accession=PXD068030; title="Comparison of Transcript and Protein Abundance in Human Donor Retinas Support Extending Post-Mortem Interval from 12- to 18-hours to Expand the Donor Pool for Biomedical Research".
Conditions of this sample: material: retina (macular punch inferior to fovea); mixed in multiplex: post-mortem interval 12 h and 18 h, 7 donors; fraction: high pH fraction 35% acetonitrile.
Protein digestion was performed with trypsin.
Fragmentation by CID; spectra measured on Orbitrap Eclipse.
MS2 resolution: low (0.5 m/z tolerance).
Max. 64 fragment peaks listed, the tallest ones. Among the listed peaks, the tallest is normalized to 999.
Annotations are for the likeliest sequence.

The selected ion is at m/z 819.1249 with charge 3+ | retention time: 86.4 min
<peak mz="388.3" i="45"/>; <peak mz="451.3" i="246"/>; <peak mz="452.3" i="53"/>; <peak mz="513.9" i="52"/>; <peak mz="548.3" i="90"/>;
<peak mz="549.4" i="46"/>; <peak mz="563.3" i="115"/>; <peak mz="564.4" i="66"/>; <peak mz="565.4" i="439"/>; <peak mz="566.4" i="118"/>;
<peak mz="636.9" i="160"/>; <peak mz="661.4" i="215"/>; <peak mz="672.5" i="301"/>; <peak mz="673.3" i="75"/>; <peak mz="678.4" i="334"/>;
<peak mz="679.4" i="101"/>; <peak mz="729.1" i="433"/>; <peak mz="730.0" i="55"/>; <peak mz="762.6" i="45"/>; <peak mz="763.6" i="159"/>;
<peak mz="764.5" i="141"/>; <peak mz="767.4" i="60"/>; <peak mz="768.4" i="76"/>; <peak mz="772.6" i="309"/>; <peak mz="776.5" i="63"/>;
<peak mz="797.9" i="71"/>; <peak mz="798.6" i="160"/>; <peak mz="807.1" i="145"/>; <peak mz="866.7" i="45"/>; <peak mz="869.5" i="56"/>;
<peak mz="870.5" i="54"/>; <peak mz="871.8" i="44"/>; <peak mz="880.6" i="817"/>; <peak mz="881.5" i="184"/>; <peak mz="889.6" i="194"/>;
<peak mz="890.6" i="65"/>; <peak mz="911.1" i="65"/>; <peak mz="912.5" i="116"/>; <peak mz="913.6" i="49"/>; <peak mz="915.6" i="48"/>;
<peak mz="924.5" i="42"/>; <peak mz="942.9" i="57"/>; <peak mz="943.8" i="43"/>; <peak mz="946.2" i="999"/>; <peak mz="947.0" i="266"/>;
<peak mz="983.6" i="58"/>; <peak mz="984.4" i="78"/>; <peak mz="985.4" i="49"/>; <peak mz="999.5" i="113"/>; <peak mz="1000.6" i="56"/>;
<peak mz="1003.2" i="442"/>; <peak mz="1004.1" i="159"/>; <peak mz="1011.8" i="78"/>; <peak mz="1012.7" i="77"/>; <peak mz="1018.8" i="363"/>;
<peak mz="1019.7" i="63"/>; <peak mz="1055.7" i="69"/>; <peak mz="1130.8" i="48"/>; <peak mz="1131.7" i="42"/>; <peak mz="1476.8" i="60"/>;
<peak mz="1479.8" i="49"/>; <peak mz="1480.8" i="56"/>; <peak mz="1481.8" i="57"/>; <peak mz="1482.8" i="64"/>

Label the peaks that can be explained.
451.3 -> y(1) +K[TMTpro], 565.4 -> y(2) +N, 678.4 -> y(3) +L, 912.5 -> y(5) +SF, 999.5 -> y(6) +S, 1018.8 -> y(16)^2, 513.9 -> b(7)^2, 563.3 -> b(8)^2 +V, 636.9 -> b(9)^2 +F, 672.5 -> b(10)^2 +A, 729.1 -> b(11)^2 +L, 772.6 -> b(12)^2 +S, 889.6 -> b(14)^2 +SF, 946.2 -> b(15)^2 +L, 1003.2 -> b(16)^2 +N, 548.3 -> y(2)-17, 661.4 -> y(3)-17, 763.6 -> b(12)-18^2, 807.1 -> b(13)-18^2, 880.6 -> b(14)-18^2, 452.3 -> y(1)+i, 566.4 -> y(2)+i, 679.4 -> y(3)+i, 913.6 -> y(5)+i, 1000.6 -> y(6)+i

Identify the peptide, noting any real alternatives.
[TMTpro]-NHQDVAGVFALSSFLNK[TMTpro]
Chance of being right: 99%

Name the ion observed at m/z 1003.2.
m/z 1003.2 is labelled b(16)^2, which refers to the first 16 residues (NHQDVAGVFALSSFLN), charge 2+.

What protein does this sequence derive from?
Lysophospholipase-like protein 1 (LYPLAL1, Q5VWZ2), residues 137 to 153.

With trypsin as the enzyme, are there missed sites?
None present.